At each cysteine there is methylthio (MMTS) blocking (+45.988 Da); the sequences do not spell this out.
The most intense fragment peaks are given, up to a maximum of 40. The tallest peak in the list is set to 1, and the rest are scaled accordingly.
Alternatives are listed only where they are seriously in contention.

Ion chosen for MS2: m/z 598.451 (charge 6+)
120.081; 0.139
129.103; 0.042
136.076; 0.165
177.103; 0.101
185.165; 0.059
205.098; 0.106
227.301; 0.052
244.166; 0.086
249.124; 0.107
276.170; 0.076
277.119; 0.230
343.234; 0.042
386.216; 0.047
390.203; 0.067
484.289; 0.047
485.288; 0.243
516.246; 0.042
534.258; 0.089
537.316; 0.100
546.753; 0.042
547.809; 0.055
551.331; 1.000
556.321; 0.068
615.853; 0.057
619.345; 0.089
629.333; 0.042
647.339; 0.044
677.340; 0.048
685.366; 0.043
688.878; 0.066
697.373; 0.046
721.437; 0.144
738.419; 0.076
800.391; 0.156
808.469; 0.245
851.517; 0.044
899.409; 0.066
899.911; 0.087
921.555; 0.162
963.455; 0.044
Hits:
- RAASVAEDYEAAGGEVLVDDEDNDGWLATHGKPK - 0.90
Modifications: none
Elemental formula: C153H233N43O57
Monoisotopic mass: 3584.6655 Da
Share of listed intensity explained: 28%
Bonds covered: 12 of 33
Ions assigned: {"y(1)-H2O": 129.103, "imm(Y)": 136.076, "y(2)": 244.166, "b(4)": 386.216, "b(5)": 485.288, "b(10)++": 546.753, "y(10)++": 547.809, "b(6)": 556.321, "b(7)": 685.366, "y(7)": 738.419, "b(8)": 800.391, "y(8)": 851.517, "y(16)++": 899.409, "y(16)++ M+1": 899.911, "b(9)": 963.455}

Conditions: Taxonomy: Arabidopsis thaliana. The sample: strain: Col-0; material: seedlings, 7-day-old; extract: streptavidin pull-down of biotinylated proteins, on-bead trypsin digest. Protease: trypsin. Recorded with HCD fragmentation (instrument: Orbitrap Exploris 480).